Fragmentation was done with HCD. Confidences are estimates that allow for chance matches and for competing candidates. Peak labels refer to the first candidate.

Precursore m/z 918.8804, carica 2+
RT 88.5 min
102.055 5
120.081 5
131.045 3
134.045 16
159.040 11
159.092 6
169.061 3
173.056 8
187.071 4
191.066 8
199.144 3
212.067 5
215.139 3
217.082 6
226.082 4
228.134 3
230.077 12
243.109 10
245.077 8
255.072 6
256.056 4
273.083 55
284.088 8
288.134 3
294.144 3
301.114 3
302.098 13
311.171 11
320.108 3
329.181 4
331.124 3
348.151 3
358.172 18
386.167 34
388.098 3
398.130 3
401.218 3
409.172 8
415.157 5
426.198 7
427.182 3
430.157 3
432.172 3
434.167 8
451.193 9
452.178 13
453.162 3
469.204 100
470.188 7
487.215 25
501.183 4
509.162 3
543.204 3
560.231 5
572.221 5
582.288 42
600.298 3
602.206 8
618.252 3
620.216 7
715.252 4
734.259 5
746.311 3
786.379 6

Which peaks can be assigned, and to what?
y1 at 134.045 | y2 at 191.066 | y3 at 320.108 | y6 at 620.216 | y7 at 734.259 | b1 at 159.040 | b2 at 273.083 | b3 at 386.167 | b4 at 487.215 | b5 at 600.298 | b6 at 786.379 | y2-H2O at 173.056 | y3-H2O at 302.098 | y6-H2O at 602.206 | b2-H2O at 255.072 | b2-NH3 at 256.056 | b4-H2O at 469.204 | b4-NH3 at 470.188 | b5-H2O at 582.288 | a1 at 131.045 | a3 at 358.172 | EG-H2O internal at 169.061 | EG internal at 187.071 | LT internal at 215.139 | SE internal at 217.082 | NL internal at 228.134 | NQ internal at 243.109 | DE internal at 245.077 | WT internal at 288.134 | QGD internal at 301.114 | NLT-H2O internal at 311.171 | NLT internal at 329.181 | SEN internal at 331.124 | TLW internal at 401.218 | NQGD internal at 415.157 | QGDE internal at 430.157 | TSEN internal at 432.172 | imm E at 102.055 | imm W at 159.092

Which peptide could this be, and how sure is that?
1. [Carbamyl]-DNLTLWTSENQGDEGD: 99%